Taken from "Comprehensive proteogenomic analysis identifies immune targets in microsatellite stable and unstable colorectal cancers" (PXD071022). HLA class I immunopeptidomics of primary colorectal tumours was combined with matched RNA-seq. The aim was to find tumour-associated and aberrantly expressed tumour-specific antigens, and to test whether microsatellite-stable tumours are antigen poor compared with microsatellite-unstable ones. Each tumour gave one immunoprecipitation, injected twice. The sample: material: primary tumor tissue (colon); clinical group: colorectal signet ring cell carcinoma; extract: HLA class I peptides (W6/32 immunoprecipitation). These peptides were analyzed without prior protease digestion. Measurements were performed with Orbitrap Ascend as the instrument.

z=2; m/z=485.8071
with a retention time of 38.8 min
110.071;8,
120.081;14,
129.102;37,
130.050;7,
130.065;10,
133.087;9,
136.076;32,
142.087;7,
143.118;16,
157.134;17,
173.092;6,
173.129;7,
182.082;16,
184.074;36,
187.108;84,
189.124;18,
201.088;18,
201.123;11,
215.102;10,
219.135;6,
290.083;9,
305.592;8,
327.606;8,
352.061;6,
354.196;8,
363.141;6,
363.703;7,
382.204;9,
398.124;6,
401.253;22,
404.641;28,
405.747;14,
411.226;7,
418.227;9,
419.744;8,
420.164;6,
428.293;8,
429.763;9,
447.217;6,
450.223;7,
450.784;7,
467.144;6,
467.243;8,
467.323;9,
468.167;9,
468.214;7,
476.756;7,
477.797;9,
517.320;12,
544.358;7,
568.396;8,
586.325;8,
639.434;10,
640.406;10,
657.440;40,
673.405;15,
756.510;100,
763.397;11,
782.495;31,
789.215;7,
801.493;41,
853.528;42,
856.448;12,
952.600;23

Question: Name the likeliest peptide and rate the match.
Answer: DVVIRAKAV (confidence 99%)

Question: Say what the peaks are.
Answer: 187.108 [a2]; 189.124 [y2]; 215.102 [b2]; 428.293 [y8++]; 544.358 [y5]; 640.406 [y6-NH3]; 657.440 [y6]; 756.510 [y7]; 782.495 [b7]; 853.528 [b8]